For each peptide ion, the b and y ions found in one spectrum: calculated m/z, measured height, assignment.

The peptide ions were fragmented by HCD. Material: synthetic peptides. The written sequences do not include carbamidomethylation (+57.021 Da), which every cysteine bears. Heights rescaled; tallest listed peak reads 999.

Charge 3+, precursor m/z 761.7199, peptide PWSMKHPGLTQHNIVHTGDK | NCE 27
<pre>
(284.139,599) b2
(371.171,200) b3
(630.307,200) b5
(632.319,200) b11++
(700.848,400) b12++
(758.897,799) y14++
(827.426,599) y15++
(1000.510,999) y18++
(1020.522,400) y9
</pre>

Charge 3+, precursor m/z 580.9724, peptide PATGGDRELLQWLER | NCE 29
<pre>
(169.097,160) b2
(175.119,30) y1
(270.145,40) b3
(304.162,10) y2
(417.246,20) y3
(449.225,20) b9++
(505.767,20) b10++
(569.796,30) b11++
(603.325,60) y4
(621.851,40) y9++
(707.875,40) y11++
(731.383,50) y5
(736.386,220) y12++
(786.910,999) y13++
(822.429,599) y14++
(844.468,20) y6
(897.442,20) b9
(1010.527,10) b10
</pre>

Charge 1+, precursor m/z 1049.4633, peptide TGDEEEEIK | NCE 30
<pre>
(147.113,110) y1
(260.197,270) y2
(274.103,270) b3
(389.239,270) y3
(403.146,350) b4
(518.282,519) y4
(532.189,490) b5
(647.325,250) y5
(661.231,440) b6
(776.367,310) y6
(790.274,999) b7
(903.358,240) b8
</pre>

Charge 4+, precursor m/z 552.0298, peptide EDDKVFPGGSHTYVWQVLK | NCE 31
<pre>
(147.113,223) y1
(260.197,266) y2
(359.265,117) y3
(487.324,85) y4
(488.199,42) b4
(491.261,298) y13+++
(659.351,106) y11++
(673.403,213) y5
(687.862,436) y12++
(717.320,117) b13++
(734.336,106) b6
(736.388,999) y13++
(766.854,11) b14++
(772.472,159) y6
(809.922,53) y14++
(935.535,138) y7
(1036.583,96) y8
(1173.641,11) y9
</pre>

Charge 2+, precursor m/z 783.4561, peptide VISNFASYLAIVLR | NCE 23
<pre>
(175.119,290) y1
(213.160,440) b2
(288.203,190) y2
(300.192,130) b3
(387.271,340) y3
(414.235,80) b4
(500.355,200) y4
(561.303,210) b5
(571.393,300) y5
(632.340,160) b6
(677.380,110) y12++
(684.477,340) y6
(733.922,100) y13++
(847.540,390) y7
(934.572,839) y8
(995.520,90) b9
(1005.609,999) y9
(1066.557,60) b10
(1152.678,330) y10
(1266.720,180) y11
(1353.753,609) y12
</pre>

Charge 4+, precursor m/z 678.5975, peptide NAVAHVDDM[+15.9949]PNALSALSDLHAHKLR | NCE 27
<pre>
(175.119,88) y1
(186.087,88) b2
(285.156,88) b3
(437.772,88) y7++
(485.208,59) b9++
(538.802,118) y9++
(553.357,59) y4
(581.660,235) y16+++
(590.756,118) b11++
(595.344,147) y10++
(624.394,59) y5
(626.275,353) b12++
(630.862,323) y11++
(674.378,999) y12++
(730.920,382) y13++
(761.453,29) y6
(766.439,264) y14++
(786.066,59) y21+++
(809.745,59) y22+++
(822.374,88) b8
(823.460,29) y15++
(842.768,59) y23+++
(871.987,206) y16++
(969.409,294) b9
(1076.596,59) y9
</pre>

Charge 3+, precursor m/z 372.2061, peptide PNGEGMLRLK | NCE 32
<pre>
(147.113,210) y1
(212.103,230) b2
(260.197,110) y2
(265.195,50) y4++
(269.124,130) b3
(330.715,60) y5++
(359.226,190) y6++
(398.167,60) b4
(416.298,360) y3
(423.747,40) y7++
(428.211,40) b8++
(452.258,160) y8++
(455.188,50) b5
(509.279,60) y9++
(529.382,849) y4
(660.423,210) y5
(717.444,999) y6
(846.487,140) y7
(855.414,10) b8
(903.508,170) y8
</pre>

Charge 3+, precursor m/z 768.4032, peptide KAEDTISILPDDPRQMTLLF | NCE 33
<pre>
(166.086,999) y1
(200.139,40) b2
(279.170,599) y2
(329.182,70) b3
(373.190,50) b7++
(429.732,20) b8++
(444.209,160) b4
(486.274,30) b9++
(545.257,100) b5
(658.341,300) b6
(666.834,40) y11++
(745.373,360) b7
(776.404,20) b14++
(823.435,30) y14++
(858.457,759) b8
(905.954,40) b16++
(908.502,20) y7
(956.478,290) b17++
(971.541,450) b9
(1005.555,370) y8
(1013.020,310) b18++
(1069.562,60) b19++
(1183.620,20) b11
(1298.647,170) b12
(1332.662,110) y11
</pre>

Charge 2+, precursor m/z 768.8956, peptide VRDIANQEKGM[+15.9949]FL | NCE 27
<pre>
(256.177,100) b2
(279.170,300) y2
(371.204,300) b3
(483.227,100) y4
(484.288,200) b4
(555.325,400) b5
(556.296,400) b10++
(611.322,300) y5
(629.814,999) b11++
(669.368,400) b6
(703.348,699) b12++
(740.365,200) y6
(797.426,500) b7
(926.469,899) b8
(982.466,100) y8
(1054.564,999) b9
(1111.585,200) b10
(1166.587,100) y10
</pre>

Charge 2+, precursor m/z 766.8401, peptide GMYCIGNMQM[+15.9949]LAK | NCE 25
<pre>
(147.113,100) y1
(189.069,40) b2
(218.150,90) y2
(331.234,50) y3
(352.133,130) b3
(478.269,70) y4
(512.163,160) b4
(591.277,160) y10++
(606.328,110) y5
(625.247,100) b5
(672.809,290) y11++
(682.269,30) b6
(737.368,100) y6
(851.411,130) y7
(908.433,999) y8
(927.352,20) b8
(1021.517,390) y9
(1181.548,220) y10
(1344.611,40) y11
</pre>

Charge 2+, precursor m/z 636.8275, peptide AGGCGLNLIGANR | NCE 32
<pre>
(129.066,80) b2
(175.119,180) y1
(186.087,60) b3
(289.162,100) y2
(346.118,70) b4
(360.199,90) y3
(403.139,60) b5
(417.220,999) y4
(516.224,70) b6
(530.305,649) y5
(544.287,30) y10++
(601.309,20) y12++
(630.266,40) b7
(643.389,350) y6
(743.350,80) b8
(757.432,719) y7
(856.435,20) b9
(870.516,180) y8
(927.537,509) y9
(1087.568,30) y10
(1144.589,30) y11
</pre>